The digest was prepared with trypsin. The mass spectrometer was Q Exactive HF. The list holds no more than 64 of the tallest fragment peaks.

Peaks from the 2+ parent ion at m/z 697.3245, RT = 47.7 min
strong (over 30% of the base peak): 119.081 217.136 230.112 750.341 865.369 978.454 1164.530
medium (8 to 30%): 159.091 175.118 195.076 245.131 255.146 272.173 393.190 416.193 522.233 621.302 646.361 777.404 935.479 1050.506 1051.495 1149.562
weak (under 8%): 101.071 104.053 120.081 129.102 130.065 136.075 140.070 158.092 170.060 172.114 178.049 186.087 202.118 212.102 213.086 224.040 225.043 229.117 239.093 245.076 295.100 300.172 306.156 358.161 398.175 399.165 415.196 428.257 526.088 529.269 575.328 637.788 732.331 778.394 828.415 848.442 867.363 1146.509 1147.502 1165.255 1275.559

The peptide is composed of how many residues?
A total of 11 residues.

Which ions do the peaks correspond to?
mz,ion
175.118,y1
306.156,y2
393.190,y3
522.233,y4
621.302,y5
750.341,y6
865.369,y7
978.454,y8
1164.530,y9
230.112,b2
416.193,b3
529.269,b4
158.092,y1-NH3
732.331,y6-H2O
1146.509,y9-H2O
1147.502,y9-NH3
1275.559,y10-NH3
637.788,y10-H2O++
212.102,b2-H2O
213.086,b2-NH3
398.175,b3-H2O
399.165,b3-NH3
202.118,a2
229.117,int(LD)
245.076,int(DE)
300.172,int(WL)
358.161,int(LDE)
415.196,int(WLD)
101.071,immonium Q
104.053,immonium M
159.091,immonium W

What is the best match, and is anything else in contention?
- TQWLDEVESMR | very strong
Probably mixed in: MLVDSAMAFGVPR, 2+, precursor 697.35. Ions: b2 245.131, y2 272.173, y4 428.257, y5 575.328, y6 646.361, y7 777.404, y8 848.442, y10 1050.506, y11 1149.562